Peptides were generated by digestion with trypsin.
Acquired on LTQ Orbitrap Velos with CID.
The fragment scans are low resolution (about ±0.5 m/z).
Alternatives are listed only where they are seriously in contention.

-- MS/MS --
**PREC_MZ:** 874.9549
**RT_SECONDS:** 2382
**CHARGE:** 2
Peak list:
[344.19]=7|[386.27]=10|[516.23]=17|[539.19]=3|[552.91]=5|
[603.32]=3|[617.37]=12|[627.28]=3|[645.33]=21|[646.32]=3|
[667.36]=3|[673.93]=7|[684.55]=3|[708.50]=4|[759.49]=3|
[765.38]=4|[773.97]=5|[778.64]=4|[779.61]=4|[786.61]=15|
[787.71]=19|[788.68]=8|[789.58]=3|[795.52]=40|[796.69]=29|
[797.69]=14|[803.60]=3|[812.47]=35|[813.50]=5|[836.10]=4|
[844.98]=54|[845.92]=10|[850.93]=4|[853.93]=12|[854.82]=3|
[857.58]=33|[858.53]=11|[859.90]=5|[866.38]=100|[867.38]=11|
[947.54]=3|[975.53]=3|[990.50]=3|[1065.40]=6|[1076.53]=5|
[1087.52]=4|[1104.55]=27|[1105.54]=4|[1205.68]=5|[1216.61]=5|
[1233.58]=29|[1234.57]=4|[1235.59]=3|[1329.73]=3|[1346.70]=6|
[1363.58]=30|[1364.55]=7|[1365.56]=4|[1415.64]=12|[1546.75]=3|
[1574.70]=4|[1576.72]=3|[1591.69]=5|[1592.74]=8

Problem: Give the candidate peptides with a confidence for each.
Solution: (tmt)-RGLQGSFEELC(nem)R
Probability: 99%

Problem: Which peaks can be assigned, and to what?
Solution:
m/z 516.23: y(3)
m/z 645.33: y(4)
m/z 1065.40: y(8)
m/z 1363.58: y(11)
m/z 386.27: b(1)
m/z 684.55: b(4)
m/z 975.53: b(7)
m/z 1104.55: b(8)
m/z 1233.58: b(9)
m/z 617.37: b(9)(2+)
m/z 1346.70: b(10)
m/z 1574.70: b(11)
m/z 627.28: y(4)-18
m/z 990.50: y(7)-18
m/z 539.19: b(3)-17
m/z 667.36: b(4)-17
m/z 1087.52: b(8)-17
m/z 1216.61: b(9)-17
m/z 1329.73: b(10)-17
m/z 947.54: a(7)
m/z 1076.53: a(8)
m/z 1205.68: a(9)
m/z 1546.75: a(11)
m/z 866.38: p-18(2+)
m/z 646.32: y(4) iso1
m/z 1105.54: b(8) iso1
m/z 1234.57: b(9) iso1
m/z 1364.55: y(11) iso1

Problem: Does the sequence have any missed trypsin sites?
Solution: After R1; 1 in total.